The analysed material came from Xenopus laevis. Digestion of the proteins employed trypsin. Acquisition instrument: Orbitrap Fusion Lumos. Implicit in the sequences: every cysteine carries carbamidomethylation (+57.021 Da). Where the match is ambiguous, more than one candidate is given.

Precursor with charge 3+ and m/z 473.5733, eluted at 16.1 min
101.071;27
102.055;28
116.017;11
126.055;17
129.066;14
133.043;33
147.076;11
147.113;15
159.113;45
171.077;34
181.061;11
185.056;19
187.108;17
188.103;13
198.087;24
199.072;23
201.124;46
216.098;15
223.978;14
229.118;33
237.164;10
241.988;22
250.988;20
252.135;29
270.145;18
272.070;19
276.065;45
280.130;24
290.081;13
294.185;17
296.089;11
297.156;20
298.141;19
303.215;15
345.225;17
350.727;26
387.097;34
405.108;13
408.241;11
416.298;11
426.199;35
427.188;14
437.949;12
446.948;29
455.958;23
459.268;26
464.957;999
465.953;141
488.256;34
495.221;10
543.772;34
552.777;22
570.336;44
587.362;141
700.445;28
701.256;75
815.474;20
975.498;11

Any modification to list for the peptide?
No, nothing to report.

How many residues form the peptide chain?
12 residues long.

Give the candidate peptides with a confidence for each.
QSVECDINGLRK
Reliability: secure, 99%

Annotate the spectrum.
{"101.07": "a1", "102.06": "Imm-E", "133.04": "Imm-C(cam)", "147.11": "y1", "188.10": "a2", "198.09": "b2-H2O", "199.07": "b2-NH3", "216.10": "b2", "237.16": "y4++", "294.19": "y5++", "297.16": "b3-H2O", "298.14": "b3-NH3", "303.22": "y2", "350.73": "y6++", "387.10": "ECD-H2O internal", "405.11": "ECD internal", "408.24": "y7++", "416.30": "y3", "426.20": "b4-H2O", "427.19": "b4-NH3", "488.26": "y8++", "543.77": "y9-H2O++", "552.78": "y9++", "570.34": "y5-NH3", "587.36": "y5", "700.45": "y6", "701.26": "b6-H2O", "815.47": "y7", "975.50": "y8"}

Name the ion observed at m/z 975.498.
m/z 975.498 corresponds to y8, i.e. the last 8 residues (CDINGLRK), charge 1+.

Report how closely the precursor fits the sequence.
Calc. m/z 473.5734, error -0.2 ppm.